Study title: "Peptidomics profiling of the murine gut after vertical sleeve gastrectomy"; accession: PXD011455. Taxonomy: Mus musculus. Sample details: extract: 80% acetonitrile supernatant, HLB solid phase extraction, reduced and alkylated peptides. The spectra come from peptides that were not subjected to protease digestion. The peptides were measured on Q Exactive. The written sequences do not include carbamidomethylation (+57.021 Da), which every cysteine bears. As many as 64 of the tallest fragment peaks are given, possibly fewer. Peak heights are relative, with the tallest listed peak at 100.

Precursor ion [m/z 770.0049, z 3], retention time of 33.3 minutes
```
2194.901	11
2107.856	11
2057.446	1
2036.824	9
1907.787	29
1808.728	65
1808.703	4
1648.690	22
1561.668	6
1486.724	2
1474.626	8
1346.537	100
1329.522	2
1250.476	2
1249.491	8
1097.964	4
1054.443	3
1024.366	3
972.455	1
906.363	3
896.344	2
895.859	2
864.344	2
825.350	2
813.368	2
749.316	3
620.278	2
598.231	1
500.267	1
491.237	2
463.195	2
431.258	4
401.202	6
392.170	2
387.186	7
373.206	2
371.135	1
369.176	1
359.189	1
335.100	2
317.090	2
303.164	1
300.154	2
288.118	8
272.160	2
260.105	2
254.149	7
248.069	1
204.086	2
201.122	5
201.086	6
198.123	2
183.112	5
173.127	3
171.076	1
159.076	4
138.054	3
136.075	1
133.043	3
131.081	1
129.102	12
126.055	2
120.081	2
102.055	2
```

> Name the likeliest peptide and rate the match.
ISAEVCSSKPPQCDEEVCGR - near certain

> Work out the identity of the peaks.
{"102.055": "Imm-E", "131.081": "int. SA-CO", "133.043": "Imm-C(cam)", "159.076": "int. SA", "173.127": "a2+", "183.112": "b2-H2O+", "201.086": "int. AE", "201.122": "b2+", "248.069": "int. CS", "254.149": "b3-H2O+", "260.105": "int. VC", "272.160": "b3+", "288.118": "int. SAE", "300.154": "int. AEV", "303.164": "int. SSK", "317.090": "int. CSS-H2O", "335.100": "int. CSS", "373.206": "a4+", "387.186": "int. SAEV", "392.170": "y3+", "401.202": "b4+", "463.195": "int. CSSK", "491.237": "y4+", "500.267": "b5+", "620.278": "y5+", "749.316": "y6+", "864.344": "y7+", "895.859": "y15-H2O++", "896.344": "y15-NH3++", "1024.366": "y8+", "1054.443": "y18++", "1097.964": "y19++", "1249.491": "y10+", "1329.522": "y11-NH3+", "1346.537": "y11+", "1474.626": "y12+", "1561.668": "y13+", "1648.690": "y14+", "1808.728": "y15+", "1907.787": "y16+", "2036.824": "y17+", "2107.856": "y18+", "2194.901": "y19+"}